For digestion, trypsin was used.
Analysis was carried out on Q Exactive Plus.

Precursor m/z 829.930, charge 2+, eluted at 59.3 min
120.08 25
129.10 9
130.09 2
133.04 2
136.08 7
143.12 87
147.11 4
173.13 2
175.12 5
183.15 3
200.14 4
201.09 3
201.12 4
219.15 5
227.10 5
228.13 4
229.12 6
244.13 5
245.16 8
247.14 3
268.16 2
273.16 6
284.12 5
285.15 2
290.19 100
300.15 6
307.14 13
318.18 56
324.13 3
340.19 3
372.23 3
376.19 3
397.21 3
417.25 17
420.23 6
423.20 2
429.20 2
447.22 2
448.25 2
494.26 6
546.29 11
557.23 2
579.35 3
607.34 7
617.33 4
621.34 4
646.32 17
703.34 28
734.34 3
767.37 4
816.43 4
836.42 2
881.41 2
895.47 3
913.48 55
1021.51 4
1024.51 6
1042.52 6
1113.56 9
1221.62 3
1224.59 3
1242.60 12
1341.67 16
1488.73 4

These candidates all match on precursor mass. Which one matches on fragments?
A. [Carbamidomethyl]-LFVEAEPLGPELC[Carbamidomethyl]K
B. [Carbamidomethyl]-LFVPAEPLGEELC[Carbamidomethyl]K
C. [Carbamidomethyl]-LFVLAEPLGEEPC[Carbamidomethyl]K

Best fit: A
Matches among the b and y ions: 16 for A, 8 for B and 7 for C.

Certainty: fairly confident
Matched peaks:
  147.11 y1 +K
  307.14 y2 +C[Carbamidomethyl]
  420.23 y3 +L
  646.32 y5 +PE
  703.34 y6 +G
  816.43 y7 +L
  913.48 y8 +P
  1042.52 y9 +E
  1113.56 y10 +A
  1242.60 y11 +E
  1341.67 y12 +V
  1488.73 y13 +F
  318.18 b2 +[Carbamidomethyl]-LF
  417.25 b3 +V
  546.29 b4 +E
  617.33 b5 +A
  129.10 y1-H2O
  130.09 y1-NH3
  895.47 y8-H2O
  1024.51 y9-H2O
  1224.59 y11-H2O
  1221.62 b11-H2O
  143.12 a1
  290.19 a2
  201.09 internal EA
  201.12 internal VE-CO
  219.15 internal FV-CO
  227.10 internal EP
  229.12 internal VE
  247.14 internal FV
  268.16 internal PLG
  284.12 internal GPE
  300.15 internal VEA
  340.19 internal EPL
  376.19 internal FVE
  397.21 internal EPLG
  429.20 internal VEAE
  447.22 internal FVEA
  494.26 internal PLGPE
  607.34 internal PLGPEL
  120.08 immonium F
  133.04 immonium C(cam)